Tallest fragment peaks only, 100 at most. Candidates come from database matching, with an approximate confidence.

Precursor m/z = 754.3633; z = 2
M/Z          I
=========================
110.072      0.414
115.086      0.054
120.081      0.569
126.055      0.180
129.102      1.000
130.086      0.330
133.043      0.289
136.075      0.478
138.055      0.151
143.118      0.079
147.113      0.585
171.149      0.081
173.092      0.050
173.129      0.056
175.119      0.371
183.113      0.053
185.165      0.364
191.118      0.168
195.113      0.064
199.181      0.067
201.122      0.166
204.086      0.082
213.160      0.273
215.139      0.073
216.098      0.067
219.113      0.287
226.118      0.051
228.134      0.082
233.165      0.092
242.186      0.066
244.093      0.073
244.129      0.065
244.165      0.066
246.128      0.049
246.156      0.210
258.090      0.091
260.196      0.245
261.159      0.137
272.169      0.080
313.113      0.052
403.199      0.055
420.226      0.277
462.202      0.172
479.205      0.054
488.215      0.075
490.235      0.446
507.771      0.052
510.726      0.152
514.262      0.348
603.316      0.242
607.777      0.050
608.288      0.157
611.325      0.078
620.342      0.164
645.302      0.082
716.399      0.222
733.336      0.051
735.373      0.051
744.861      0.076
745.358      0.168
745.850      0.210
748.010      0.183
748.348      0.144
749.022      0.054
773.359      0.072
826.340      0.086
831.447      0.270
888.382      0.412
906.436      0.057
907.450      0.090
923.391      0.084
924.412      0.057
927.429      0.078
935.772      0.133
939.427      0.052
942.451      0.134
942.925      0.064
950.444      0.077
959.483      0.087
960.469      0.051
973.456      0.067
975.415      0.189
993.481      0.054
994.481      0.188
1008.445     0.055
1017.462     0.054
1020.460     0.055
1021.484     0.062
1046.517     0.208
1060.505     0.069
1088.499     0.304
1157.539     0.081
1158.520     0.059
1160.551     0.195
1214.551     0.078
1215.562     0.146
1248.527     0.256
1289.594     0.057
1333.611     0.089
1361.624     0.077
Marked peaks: y1 +R at 175.119; y4 +NGG at 403.199; y5 +S at 490.235; y6 +L at 603.316; y7 +L at 716.399; y8 +D at 831.447; y9 +Q at 959.483; y10 +S at 1046.517; y11 +N at 1160.551; y12 +E at 1289.594; y12++ at 645.302; b2 +FA at 219.113; b4 +EN at 462.202; b13 at 1333.611; y9-NH3 at 942.451; b8-NH3 at 888.382; b10-NH3 at 1088.499; a2 at 191.118; precursor-H2O++ at 745.358; precursor-NH3++ at 745.850; immonium F at 120.081
Potential peptides:
1) FAENSQDLLSNGGR | 99%
PTMs: none
Precursor error: +3.8 ppm
Share of listed intensity explained: 31%
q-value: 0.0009
Measured neutral mass: 1506.712 Da
Probable co-eluting peptide: RIEDMGADSIC[+57.0215]IK/2 at m/z 754.37, with y1 at 147.113; y2 at 260.196; y3 at 420.226; b4 at 514.262; y5 at 620.342; b7 at 773.359; b9 at 975.415; b11 at 1248.527

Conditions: The digestion used trypsin.